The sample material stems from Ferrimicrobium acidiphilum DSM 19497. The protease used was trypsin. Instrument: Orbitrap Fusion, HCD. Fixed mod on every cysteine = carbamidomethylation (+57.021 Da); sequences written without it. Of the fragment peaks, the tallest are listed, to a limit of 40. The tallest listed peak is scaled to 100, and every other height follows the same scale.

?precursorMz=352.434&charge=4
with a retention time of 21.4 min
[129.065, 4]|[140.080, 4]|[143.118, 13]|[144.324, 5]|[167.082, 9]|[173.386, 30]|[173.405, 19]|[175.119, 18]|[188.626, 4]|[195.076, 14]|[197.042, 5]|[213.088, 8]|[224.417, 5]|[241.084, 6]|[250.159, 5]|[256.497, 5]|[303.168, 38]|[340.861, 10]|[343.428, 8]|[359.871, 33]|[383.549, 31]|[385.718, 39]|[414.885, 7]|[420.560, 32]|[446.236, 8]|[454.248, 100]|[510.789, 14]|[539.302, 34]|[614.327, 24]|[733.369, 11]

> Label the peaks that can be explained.
175.119	y1 +R
614.327	y5
385.718	y6++ +R
454.248	y7++ +H
303.168	y7+++
510.789	y8++ +L
340.861	y8+++
539.302	y9++ +G
359.871	y9+++
383.549	y10+++ +A
241.084	b2-H2O
129.065	internal AG

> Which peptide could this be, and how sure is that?
EEAGLHRPQVDR
Posterior probability: 99%

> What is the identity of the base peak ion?
That peak, m/z 454.248, is y7++: the last 7 residues (HRPQVDR), charge 2+.

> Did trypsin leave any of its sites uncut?
Count: 0.